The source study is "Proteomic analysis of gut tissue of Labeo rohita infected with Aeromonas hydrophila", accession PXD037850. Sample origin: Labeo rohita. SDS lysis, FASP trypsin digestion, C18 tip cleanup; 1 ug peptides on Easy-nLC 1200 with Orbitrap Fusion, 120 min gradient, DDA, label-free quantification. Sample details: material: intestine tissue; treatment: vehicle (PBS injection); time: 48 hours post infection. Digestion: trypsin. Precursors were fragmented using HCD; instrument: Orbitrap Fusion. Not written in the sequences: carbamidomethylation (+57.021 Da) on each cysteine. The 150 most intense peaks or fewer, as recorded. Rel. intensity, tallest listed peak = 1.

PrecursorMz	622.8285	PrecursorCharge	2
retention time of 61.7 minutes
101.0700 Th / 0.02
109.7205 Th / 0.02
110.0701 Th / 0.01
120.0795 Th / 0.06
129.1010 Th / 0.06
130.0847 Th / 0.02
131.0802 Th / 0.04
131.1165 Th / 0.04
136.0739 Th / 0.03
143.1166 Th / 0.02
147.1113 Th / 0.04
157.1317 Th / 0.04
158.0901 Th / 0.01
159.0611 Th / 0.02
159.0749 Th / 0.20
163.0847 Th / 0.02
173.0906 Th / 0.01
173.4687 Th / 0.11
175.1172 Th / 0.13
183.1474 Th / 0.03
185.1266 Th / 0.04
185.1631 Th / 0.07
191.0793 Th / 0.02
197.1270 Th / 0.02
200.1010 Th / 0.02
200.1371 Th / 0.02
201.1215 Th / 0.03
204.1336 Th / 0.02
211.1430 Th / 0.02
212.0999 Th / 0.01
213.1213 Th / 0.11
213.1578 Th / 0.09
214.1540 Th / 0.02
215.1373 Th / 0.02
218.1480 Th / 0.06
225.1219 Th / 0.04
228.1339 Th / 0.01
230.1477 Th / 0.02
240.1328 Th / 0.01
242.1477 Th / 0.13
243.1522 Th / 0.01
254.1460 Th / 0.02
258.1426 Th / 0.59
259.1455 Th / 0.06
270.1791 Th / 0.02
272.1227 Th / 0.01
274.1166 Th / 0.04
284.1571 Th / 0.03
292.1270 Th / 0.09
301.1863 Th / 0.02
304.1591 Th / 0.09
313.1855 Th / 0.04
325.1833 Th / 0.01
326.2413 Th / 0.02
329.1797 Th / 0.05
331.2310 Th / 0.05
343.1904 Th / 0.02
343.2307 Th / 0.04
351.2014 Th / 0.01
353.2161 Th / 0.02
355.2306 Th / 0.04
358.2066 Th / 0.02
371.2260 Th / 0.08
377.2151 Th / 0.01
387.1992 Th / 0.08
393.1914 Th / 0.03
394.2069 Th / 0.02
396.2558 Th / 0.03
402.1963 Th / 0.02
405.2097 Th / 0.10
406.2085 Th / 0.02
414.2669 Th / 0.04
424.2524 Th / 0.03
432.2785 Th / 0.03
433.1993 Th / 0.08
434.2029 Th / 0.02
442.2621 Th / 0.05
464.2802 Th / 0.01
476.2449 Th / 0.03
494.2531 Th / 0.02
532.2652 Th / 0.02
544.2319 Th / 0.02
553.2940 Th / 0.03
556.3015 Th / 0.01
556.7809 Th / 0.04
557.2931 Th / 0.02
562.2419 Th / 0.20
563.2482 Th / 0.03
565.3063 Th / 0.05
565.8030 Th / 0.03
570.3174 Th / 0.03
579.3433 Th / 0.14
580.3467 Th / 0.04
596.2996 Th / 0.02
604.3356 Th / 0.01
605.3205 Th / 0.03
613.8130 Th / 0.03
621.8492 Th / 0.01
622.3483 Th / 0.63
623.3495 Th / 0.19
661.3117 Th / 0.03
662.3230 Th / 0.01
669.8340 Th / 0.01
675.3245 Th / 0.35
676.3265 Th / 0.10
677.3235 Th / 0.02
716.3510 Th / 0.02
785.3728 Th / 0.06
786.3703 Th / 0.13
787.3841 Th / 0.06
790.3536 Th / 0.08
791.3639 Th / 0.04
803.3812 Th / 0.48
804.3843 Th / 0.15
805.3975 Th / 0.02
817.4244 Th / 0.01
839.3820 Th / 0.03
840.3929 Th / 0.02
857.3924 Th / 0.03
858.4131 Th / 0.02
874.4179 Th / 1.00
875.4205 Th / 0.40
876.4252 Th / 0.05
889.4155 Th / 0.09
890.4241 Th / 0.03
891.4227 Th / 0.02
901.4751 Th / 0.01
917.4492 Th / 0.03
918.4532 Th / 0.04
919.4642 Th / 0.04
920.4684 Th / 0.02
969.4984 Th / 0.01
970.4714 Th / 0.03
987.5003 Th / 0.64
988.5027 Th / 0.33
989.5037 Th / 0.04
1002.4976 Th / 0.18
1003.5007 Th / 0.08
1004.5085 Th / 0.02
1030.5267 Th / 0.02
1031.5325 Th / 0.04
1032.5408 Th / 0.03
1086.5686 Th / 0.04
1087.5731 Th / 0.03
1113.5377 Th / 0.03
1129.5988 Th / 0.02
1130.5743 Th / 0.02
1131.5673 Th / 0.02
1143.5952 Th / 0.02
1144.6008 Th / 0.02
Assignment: TGVLAQLEEER
Confidence in the match: confident
Calculated mass: 1243.6408 Da
Explained intensity: 60%
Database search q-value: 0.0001
Precursor neutral mass: 1243.642 Da
Ion assignments: [(175.1172, "y1 +R"), (304.1591, "y2 +E"), (433.1993, "y3 +E"), (562.2419, "y4 +E"), (675.3245, "y5 +L"), (803.3812, "y6 +Q"), (402.1963, "y6^2+"), (874.4179, "y7 +A"), (987.5003, "y8 +L"), (494.2531, "y8^2+"), (1086.5686, "y9 +V"), (1143.5952, "y10 +G"), (159.0749, "b2 +TG"), (258.1426, "b3 +V"), (371.2260, "b4 +L"), (442.2621, "b5 +A"), (570.3174, "b6 +Q"), (158.0901, "y1-17"), (544.2319, "y4-18"), (785.3728, "y6-18"), (393.1914, "y6-18^2+"), (857.3924, "y7-17"), (969.4984, "y8-18"), (970.4714, "y8-17"), (240.1328, "b3-18"), (353.2161, "b4-18"), (424.2524, "b5-18"), (553.2940, "b6-17"), (131.0802, "a2"), (230.1477, "a3"), (343.2307, "a4"), (414.2669, "a5"), (613.8130, "prec-18^2+"), (157.1317, "internal LA-28"), (185.1266, "internal LA"), (185.1631, "internal VL-28"), (200.1010, "internal AQ"), (213.1578, "internal VL"), (214.1540, "internal QL-28"), (242.1477, "internal QL"), (270.1791, "internal GVL"), (313.1855, "internal LAQ"), (101.0700, "imm(Q)"), (243.1522, "internal QL iso1"), (259.1455, "b3 iso1"), (434.2029, "y3 iso1"), (563.2482, "y4 iso1"), (676.3265, "y5 iso1"), (677.3235, "y5 iso2"), (804.3843, "y6 iso1"), (875.4205, "y7 iso1"), (876.4252, "y7 iso2"), (988.5027, "y8 iso1"), (989.5037, "y8 iso2"), (1087.5731, "y9 iso1"), (1144.6008, "y10 iso1")]